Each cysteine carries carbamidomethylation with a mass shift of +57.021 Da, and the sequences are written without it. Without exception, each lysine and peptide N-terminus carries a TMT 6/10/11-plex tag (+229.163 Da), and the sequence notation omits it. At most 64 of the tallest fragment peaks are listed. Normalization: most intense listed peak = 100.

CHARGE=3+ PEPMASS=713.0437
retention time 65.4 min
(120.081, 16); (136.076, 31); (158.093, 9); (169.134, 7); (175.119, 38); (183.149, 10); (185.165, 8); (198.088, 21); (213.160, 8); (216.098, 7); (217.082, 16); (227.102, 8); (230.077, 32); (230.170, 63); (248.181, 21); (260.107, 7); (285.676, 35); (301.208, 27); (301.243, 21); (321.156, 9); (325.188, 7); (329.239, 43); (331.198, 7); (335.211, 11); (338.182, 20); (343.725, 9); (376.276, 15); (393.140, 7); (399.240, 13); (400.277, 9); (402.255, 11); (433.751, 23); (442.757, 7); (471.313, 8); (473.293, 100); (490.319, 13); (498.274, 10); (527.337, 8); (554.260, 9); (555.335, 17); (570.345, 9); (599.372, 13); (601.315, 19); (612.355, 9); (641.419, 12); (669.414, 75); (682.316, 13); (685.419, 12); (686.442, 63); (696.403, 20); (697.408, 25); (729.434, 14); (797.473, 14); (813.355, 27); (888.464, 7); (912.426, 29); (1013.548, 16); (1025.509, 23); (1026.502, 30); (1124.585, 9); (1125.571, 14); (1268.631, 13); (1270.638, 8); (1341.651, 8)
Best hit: ATAPVQSEVLVMQSEYR
Est. probability: 99%
Lower-ranked matches: none close
Elemental formula: C90[13C]4H154N23[15N]O30S
Calculated mass: 2136.1088 Da
Bonds covered: 14 of 16
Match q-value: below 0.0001
Taxon: Homo sapiens
Observed mass: 2136.109 Da
Residues whose order the peaks leave open: S7-E8, S14-E15
Assigned peaks:
y1 +R	175.12
y2 +Y	338.18
y4 +SE	554.26
y5 +Q	682.32
y6 +M	813.36
y7 +V	912.43
y8 +L	1025.51
y9 +V	1124.59
b1 +A	301.21
b2 +T	402.26
b3 +A	473.29
b4 +P	570.35
b5 +V	669.41
b6 +Q	797.47
b8 +SE	1013.55
y1-NH3	158.09
y2-NH3	321.16
a5	641.42
int. PVQ	325.19
Y immonium	136.08
intact tag	230.17

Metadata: Species: Homo sapiens. The study asks how N-glycosylation and ER quality control factors limit plasma membrane trafficking of PMP22 and its Charcot-Marie-Tooth disease variants. Myc-tagged wild type, glycosylation-deficient N41Q and unstable L16P PMP22 were expressed in HEK293 cells and co-immunoprecipitated with anti-myc beads; interacting proteins were quantified by TMT 6-plex against mock (untagged) controls. Digestion: trypsin. Fragment ions were generated by HCD.